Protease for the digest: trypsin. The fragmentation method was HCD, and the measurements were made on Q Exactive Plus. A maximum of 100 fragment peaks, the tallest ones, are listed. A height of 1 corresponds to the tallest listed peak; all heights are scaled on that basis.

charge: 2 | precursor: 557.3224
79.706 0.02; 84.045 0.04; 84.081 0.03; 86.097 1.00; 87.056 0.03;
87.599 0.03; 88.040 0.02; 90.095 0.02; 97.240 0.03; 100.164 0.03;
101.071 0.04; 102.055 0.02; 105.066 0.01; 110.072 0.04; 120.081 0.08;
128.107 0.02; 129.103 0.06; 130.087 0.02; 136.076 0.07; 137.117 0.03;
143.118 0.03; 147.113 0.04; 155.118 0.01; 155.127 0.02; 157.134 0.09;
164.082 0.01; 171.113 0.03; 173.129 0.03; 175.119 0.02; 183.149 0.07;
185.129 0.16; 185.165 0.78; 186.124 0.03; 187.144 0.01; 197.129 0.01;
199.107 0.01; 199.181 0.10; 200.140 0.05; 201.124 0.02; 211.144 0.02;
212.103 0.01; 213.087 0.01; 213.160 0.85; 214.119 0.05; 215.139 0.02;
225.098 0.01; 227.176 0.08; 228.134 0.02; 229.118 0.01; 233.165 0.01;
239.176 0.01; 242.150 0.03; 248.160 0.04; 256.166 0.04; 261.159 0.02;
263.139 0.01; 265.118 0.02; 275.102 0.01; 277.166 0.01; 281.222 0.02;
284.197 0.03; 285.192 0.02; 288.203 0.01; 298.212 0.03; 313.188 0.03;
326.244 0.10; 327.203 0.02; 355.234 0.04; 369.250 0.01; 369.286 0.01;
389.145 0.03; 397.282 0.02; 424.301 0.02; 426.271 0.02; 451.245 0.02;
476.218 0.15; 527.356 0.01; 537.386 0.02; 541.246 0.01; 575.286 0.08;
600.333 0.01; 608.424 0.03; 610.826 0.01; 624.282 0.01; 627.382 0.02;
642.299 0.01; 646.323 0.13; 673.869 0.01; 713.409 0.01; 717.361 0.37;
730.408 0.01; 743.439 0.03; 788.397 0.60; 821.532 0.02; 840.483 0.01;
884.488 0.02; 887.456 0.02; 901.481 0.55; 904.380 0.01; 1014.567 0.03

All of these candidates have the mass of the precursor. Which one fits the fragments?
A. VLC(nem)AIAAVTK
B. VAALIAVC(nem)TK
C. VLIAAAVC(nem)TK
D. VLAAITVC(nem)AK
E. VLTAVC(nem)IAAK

It's C: VLIAAAVC(nem)TK. b and y ions matched in the spectrum: 6 for A, 9 for B, 13 for C, 8 for D and 5 for E.

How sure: high, 99%
What each peak is: Imm-K-17 at 84.081 | Imm-L/I at 86.097 | y(1)-18 at 129.103 | y(1)-17 at 130.087 | int. AV-28 at 143.118 | y(1) at 147.113 | int. IA-28 at 157.134 | int. AV at 171.113 | int. IA at 185.129 | a(2) at 185.165 | int. LI-28 at 199.181 | b(2) at 213.160 | int. AAA at 214.119 | int. LI at 227.176 | int. AAV at 242.150 | y(2) at 248.160 | int. IAA at 256.166 | int. LIA at 298.212 | int. AAAV at 313.188 | b(3) at 326.244 | int. IAAA at 327.203 | int. LIAA at 369.250 | a(4) at 369.286 | b(4) at 397.282 | y(8)^2+ at 451.245 | y(3) at 476.218 | y(4) at 575.286 | y(5) at 646.323 | y(6) at 717.361 | y(7) at 788.397 | y(8) at 901.481 | y(9) at 1014.567